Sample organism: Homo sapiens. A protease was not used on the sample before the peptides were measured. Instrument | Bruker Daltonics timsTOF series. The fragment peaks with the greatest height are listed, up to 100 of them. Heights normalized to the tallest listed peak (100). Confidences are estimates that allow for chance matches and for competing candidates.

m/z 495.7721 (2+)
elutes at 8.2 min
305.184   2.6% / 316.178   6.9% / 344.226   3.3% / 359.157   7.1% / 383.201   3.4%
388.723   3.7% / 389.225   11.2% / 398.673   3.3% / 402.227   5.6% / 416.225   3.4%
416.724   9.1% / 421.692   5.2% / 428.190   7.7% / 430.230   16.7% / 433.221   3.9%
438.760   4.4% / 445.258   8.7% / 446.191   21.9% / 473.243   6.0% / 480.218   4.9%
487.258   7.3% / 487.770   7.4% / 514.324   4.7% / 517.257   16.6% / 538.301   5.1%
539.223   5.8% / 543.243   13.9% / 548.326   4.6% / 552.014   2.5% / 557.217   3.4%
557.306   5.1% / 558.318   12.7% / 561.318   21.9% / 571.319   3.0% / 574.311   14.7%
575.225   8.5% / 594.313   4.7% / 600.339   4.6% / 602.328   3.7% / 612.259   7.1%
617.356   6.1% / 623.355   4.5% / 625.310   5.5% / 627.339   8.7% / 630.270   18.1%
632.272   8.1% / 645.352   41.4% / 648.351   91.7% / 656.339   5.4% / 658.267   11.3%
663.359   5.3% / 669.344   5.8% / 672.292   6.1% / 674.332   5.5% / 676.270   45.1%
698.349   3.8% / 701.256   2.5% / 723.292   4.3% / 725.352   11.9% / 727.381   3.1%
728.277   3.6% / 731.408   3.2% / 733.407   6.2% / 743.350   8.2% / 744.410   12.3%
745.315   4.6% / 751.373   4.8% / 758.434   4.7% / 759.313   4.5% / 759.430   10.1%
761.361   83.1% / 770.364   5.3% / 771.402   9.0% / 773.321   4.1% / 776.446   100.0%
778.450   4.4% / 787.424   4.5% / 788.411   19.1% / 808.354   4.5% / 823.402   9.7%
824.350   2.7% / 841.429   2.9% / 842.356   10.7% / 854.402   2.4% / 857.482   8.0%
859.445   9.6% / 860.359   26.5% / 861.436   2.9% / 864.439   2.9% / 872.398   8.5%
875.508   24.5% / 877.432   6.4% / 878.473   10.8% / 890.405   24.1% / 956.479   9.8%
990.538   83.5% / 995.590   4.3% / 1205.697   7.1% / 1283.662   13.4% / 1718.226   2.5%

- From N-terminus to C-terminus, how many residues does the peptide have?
  Residues: 9.

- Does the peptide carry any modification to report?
  No modification to report.

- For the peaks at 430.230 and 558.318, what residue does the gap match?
  Spacing 128.088 -> lysine (K), residue mass 128.095.

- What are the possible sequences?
  DVKSKTEAL (near certain)

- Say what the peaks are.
  KSK internal = 344.226 | y7^2 = 388.723 | a4 = 402.227 | b4 = 430.230 | y4 = 433.221 | prec-17^2 = 487.258 | b5 = 558.318 | y5 = 561.318 | y6 = 648.351 | y7-18 = 758.434 | y7-17 = 759.430 | y7 = 776.446 | b7 = 788.411 | b8-18 = 841.429 | b8 = 859.445 | y8 = 875.508 | prec = 990.538

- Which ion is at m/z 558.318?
  Ion: b5. m/z: 558.318. Corresponds to the first 5 residues (DVKSK), charge 1+.